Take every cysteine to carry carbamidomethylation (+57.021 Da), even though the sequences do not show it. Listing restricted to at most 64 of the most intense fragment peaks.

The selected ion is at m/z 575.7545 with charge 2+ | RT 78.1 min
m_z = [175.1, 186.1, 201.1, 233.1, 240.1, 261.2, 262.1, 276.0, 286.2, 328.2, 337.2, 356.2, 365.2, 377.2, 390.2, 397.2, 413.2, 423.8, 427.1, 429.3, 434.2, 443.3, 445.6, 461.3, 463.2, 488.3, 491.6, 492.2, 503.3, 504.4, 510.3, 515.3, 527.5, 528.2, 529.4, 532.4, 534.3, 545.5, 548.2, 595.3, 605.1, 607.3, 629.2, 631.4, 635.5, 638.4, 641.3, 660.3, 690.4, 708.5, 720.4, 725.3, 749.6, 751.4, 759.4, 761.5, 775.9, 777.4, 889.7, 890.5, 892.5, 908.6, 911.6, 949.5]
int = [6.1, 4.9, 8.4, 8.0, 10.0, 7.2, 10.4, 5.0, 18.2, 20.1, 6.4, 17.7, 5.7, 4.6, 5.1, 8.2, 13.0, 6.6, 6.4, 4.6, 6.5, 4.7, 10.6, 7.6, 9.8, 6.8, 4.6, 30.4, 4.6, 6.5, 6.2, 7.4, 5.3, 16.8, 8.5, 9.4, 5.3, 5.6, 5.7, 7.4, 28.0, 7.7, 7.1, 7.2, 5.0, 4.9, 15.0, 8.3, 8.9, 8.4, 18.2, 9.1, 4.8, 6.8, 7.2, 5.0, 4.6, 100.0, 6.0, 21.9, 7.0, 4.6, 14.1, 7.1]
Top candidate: EMIGDLDDDK [99%]
PTMs: none; Calculated monoisotopic mass: 1149.4860 Da; Mass error: +7.4 ppm; Bonds covered: 6 of 9; Measured neutral mass: 1149.494 Da; Order taken from the database: E1-M2, D5-L6, D9-K10
Labelled peaks: y2 (262.1), y3 (377.2), y4 (492.2), y6 (720.4), y7 (777.4), y8 (890.5), b2 (261.2), y7-H2O (759.4), b3-H2O (356.2), b4-H2O (413.2), b5-H2O (528.2), b6-H2O (641.3), a2 (233.1)

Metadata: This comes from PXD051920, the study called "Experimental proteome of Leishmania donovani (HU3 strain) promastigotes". Species: Leishmania donovani. The sample: strain: HU3; material: promastigote cells; time: mid-logarithmic growth phase; medium: RPMI with 10% fetal bovine serum and hemin. Digestion enzyme: trypsin. The instrument used was LTQ Orbitrap Velos. Fragment tolerance: 0.5 m/z.